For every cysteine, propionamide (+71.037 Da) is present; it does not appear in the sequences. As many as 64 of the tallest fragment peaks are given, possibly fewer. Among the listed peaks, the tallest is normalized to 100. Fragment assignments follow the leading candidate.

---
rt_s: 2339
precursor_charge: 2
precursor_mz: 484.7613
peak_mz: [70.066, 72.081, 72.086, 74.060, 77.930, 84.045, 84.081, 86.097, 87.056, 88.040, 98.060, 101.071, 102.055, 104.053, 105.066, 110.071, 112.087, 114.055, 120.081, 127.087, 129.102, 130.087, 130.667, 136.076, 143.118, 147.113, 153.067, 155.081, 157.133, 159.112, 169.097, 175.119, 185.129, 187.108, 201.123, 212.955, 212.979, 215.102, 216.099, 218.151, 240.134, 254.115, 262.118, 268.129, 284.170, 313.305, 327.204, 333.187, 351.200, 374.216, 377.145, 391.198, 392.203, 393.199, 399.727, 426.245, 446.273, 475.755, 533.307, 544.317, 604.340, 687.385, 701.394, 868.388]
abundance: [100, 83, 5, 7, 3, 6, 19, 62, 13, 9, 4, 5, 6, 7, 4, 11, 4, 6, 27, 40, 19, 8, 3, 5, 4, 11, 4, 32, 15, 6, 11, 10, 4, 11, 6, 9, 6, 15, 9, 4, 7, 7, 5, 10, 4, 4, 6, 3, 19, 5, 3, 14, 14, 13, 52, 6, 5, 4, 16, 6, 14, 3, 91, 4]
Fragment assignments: imm(P) (70.066); y7 (701.394); imm(L/I) (86.097); y8 2+ (399.727); GP-CO internal (127.087); GP internal (155.081); y7 2+ (351.200); y5 (533.307); y6 (604.340); PA internal (169.097); y1 (175.119); b3 (268.129); a3 (240.134); SL internal (201.123); b1 (114.055); y4 (446.273); imm(R-NH3) (112.087); precursor-H2O 2+ (475.755); b2-H2O (153.067); y3 (333.187)
Peptide: (ac)-AGPPASLSAR, 99%
Mods: acetylation on the N-terminus
Molecular formula: C41H69N13O14
Monoisotopic mass: 967.5087 Da
Precursor error: -0.7 ppm
Backbone bonds with an ion: 8 of 9

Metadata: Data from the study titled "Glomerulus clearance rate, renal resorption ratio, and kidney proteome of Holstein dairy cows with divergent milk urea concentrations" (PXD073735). Species: Bos taurus. The sample: strain: German Holstein; material: kidney cortex and medulla; medium: total mixed ration, 15% crude protein. Protease for the digest: trypsin. The peptides were measured on Q Exactive HF.